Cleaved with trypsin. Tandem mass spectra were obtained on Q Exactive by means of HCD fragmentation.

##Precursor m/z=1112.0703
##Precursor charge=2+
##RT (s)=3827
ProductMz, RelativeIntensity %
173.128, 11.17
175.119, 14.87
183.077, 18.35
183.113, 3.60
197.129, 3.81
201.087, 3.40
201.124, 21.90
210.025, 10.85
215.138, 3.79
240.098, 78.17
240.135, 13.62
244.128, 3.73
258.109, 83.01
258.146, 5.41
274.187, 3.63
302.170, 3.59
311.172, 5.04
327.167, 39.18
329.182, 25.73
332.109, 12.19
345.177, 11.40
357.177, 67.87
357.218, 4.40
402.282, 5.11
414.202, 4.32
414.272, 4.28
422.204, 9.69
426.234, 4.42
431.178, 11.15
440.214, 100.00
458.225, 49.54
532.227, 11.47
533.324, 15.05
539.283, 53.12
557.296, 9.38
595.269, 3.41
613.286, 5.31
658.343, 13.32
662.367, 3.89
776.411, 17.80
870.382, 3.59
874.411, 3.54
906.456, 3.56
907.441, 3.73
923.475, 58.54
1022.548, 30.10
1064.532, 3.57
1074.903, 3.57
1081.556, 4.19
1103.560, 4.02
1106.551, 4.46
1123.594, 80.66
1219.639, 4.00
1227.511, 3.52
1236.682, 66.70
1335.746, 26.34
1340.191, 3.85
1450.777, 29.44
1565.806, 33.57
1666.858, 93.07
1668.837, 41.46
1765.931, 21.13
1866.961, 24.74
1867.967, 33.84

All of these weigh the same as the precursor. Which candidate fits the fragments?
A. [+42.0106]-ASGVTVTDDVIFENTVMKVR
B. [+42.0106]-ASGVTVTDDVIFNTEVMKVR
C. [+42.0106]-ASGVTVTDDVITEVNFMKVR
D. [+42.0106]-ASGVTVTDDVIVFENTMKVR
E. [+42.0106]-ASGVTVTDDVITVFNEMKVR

Answer: E, [+42.0106]-ASGVTVTDDVITVFNEMKVR.

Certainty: 99%
Identified fragments:
440.214	b5-H2O+
1666.858	y14+
258.109	b3+
1123.594	y9+
240.098	b3-H2O+
357.177	b4+
1236.682	y10+
923.475	y7+
539.283	b6-H2O+
458.225	b5+
1867.967	y16+ isotope
1565.806	y13+
1022.548	y8+
1450.777	y12+
1335.746	y11+
329.182	a4+
1866.961	y16+
201.124	VT internal
1765.931	y15+
183.077	b2-H2O+
776.411	y6+
533.324	y4+
175.119	y1+
240.135	GVT-H2O internal
658.343	b7+
332.109	TDD internal
345.177	SGVT internal
173.128	VT-CO internal
431.178	VTDD internal
557.296	b6+
258.146	GVT internal
402.282	y3+
1103.560	parent-NH3++
662.367	y5+
197.129	IT-H2O internal
215.138	IT internal
244.128	SGV internal
274.187	y2+
183.113	VT-H2O internal
302.170	TVT internal
870.382	b9-H2O+
906.456	y7-NH3+
201.087	b2+